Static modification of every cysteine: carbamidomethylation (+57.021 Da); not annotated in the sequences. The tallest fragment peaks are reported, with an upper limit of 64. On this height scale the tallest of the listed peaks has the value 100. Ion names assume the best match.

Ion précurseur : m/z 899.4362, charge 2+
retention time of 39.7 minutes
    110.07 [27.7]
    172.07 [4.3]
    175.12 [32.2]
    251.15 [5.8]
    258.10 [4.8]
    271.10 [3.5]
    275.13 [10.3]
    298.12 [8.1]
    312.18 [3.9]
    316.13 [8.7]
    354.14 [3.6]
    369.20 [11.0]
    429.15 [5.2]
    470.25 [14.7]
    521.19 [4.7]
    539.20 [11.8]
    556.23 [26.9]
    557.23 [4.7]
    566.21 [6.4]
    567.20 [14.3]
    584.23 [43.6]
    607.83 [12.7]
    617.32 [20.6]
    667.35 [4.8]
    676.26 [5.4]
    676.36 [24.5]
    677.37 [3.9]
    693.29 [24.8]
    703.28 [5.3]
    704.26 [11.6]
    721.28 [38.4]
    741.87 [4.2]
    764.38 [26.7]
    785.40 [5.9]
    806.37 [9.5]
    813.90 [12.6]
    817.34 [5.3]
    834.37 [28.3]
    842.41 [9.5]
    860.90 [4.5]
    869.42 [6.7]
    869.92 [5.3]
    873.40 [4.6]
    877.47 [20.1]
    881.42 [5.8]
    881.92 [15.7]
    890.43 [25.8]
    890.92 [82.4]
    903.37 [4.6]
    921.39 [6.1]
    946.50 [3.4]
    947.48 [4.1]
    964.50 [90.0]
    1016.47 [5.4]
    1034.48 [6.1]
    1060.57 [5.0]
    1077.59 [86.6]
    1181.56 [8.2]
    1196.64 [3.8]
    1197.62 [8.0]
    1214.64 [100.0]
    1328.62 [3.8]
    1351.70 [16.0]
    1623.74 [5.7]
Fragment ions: 1214.64 y10+, 964.50 y8+, 1077.59 y9+, 890.92 prec-NH3++, 584.23 b6+, 721.28 b7+, 175.12 y1+, 834.37 b8+, 110.07 imm(H), 556.23 a6+, 764.38 y6+, 890.43 prec-H2O++, 693.29 a7+, 676.36 y11++, 617.32 y5+, 877.47 y7+, 1351.70 y11+, 470.25 y4+, 567.20 b6-NH3+, 607.83 y10++, 813.90 y14++, 704.26 b7-NH3+, 369.20 y3+, 275.13 internal HH, 806.37 a8+, 842.41 y15++, 316.13 b4+, 1181.56 b11+, 298.12 b4-H2O+, 1197.62 y10-NH3+, 566.21 b6-H2O+, 1034.48 b10+, 921.39 b9+, 785.40 y13++, 251.15 internal HL, 1623.74 b15+, 1016.47 b10-H2O+, 703.28 b7-H2O+, 817.34 b8-NH3+, 429.15 b5-H2O+, 1060.57 y9-NH3+, 667.35 y11-H2O++, 172.07 b2+, 741.87 y12++, 947.48 y8-NH3+, 312.18 y2+, 1196.64 y10-H2O+, 1328.62 b12+, 946.50 y8-H2O+
Suggested sequence: NGGSMHHLSLFFTGHR, probability 0.99
Mods: none; Formula: C79H116N26O21S; Precursor mass error: +2.7 ppm; Explained intensity: 91%; Cleavages seen: 15 of 15; Protein: Regulator of G-protein signaling 3 (RGS3, P49796); Organism: Homo sapiens; Precursor neutral mass: 1796.858 Da

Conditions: The sample originates from Homo sapiens. Protease for the digest: trypsin. Peptides were fragmented with HCD.